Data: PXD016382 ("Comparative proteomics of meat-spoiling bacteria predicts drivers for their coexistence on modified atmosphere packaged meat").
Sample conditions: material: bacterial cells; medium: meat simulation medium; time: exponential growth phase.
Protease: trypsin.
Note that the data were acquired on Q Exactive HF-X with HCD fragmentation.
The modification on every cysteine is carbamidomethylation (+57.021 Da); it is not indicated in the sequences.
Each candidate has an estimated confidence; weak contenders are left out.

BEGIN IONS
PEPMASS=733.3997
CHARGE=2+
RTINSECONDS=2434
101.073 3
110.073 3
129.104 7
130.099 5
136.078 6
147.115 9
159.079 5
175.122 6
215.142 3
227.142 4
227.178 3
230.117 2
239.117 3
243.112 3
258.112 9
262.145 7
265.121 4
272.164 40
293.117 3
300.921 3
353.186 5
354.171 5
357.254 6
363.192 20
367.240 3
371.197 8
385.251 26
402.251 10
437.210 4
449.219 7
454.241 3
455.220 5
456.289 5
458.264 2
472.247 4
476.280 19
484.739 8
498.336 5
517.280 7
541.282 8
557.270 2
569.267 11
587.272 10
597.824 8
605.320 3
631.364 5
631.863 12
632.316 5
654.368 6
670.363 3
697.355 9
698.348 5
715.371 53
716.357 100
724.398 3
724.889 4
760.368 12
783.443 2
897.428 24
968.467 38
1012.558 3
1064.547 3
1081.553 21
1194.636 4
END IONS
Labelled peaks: y1 +R at 175.122, y3 +IN at 402.251, y4 +D at 517.280, y5 +D at 632.316, y6 +Q at 760.368, y7 +H at 897.428, y7^2 at 449.219, y8 +A at 968.467, y8^2 at 484.739, y9 +I at 1081.553, y9^2 at 541.282, y10 +L at 1194.636, y10^2 at 597.824, y11^2 +L at 654.368, b2 +SA at 159.079, b3 +L at 272.164, b4 +L at 385.251, b5 +I at 498.336, b10 at 1064.547, b4-18 at 367.240, a4 at 357.254, precursor-18^2 at 724.398, precursor-17^2 at 724.889, imm. Q at 101.073, imm. H at 110.073
Match: SALLIAHQDDINR
Certainty: 99%
Close rivals: none
Mods: none; Monoisotopic mass: 1464.7685 Da; Precursor error: +11.2 ppm; Matched intensity: 41%; Neutral mass: 1464.785 Da; Residues the ladder does not order: S1-A2, I11-N12